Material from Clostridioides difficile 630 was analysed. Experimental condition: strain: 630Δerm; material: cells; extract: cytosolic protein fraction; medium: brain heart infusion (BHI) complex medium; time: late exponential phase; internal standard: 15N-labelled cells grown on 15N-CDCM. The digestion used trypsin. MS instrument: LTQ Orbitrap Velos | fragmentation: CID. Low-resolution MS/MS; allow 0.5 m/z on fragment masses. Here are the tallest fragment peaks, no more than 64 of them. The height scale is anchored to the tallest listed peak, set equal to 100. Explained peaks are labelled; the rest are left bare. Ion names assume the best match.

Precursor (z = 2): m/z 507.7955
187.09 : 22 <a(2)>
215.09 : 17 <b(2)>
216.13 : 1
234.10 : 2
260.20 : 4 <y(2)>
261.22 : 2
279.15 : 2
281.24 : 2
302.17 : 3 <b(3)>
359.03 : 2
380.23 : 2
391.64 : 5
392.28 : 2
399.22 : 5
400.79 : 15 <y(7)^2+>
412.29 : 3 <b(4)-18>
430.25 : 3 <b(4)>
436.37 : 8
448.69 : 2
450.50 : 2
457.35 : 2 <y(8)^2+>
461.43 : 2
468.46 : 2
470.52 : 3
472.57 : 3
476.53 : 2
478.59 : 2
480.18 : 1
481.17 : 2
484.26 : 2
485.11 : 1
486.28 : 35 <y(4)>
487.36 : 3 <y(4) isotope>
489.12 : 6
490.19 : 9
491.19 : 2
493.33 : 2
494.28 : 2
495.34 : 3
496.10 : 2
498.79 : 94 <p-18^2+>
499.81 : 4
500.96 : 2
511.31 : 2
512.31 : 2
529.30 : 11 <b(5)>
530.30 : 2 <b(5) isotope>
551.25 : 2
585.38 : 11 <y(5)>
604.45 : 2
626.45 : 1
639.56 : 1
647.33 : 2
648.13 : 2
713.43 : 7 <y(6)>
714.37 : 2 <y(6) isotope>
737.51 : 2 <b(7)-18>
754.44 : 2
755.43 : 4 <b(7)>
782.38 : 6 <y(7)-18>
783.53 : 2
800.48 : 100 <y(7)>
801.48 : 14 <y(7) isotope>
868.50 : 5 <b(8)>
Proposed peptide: TLSQVPEIK, 99%
Formula: C45H79N11O15; Precursor error: +0.7 ppm; Explained intensity: 78%; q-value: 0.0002; Protein's organism: Clostridioides difficile; Precursor neutral mass: 1013.576 Da